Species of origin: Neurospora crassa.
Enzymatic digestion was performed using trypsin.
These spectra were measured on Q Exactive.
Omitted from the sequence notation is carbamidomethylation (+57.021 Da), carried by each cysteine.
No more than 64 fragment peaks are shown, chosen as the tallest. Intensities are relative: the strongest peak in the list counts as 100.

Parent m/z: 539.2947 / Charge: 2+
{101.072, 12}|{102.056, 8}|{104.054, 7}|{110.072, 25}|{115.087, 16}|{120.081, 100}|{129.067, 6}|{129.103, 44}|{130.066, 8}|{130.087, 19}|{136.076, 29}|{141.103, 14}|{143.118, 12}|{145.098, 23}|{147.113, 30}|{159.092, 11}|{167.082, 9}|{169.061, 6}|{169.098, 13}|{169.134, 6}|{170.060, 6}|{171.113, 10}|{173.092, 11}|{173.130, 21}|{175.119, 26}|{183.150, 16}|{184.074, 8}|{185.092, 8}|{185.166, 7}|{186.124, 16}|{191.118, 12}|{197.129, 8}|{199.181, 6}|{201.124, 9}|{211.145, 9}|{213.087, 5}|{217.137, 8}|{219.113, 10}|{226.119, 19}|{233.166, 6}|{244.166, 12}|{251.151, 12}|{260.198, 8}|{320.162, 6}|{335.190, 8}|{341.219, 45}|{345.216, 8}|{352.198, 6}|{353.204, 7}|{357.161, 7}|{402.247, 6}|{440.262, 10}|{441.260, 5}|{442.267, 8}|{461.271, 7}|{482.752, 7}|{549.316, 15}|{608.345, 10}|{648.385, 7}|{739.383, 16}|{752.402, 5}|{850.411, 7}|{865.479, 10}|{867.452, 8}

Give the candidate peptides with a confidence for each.
1. LPQMFSNIK 0.99

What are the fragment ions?
147.113 (y1 +K); 260.198 (y2 +I); 461.271 (y4 +SN); 608.345 (y5 +F); 739.383 (y6 +M); 867.452 (y7 +Q); 482.752 (y8²⁺ +P); 211.145 (b2 +LP); 129.103 (y1-H2O); 130.087 (y1-NH3); 850.411 (y7-NH3); 183.150 (a2); 357.161 (int PQM); 101.072 (immonium Q); 104.054 (immonium M); 120.081 (immonium F)

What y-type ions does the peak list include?
y1, y2, y4, y5, y6, y7 and y8.

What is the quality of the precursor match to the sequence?
The expected m/z is 539.2917, making the error +5.6 ppm.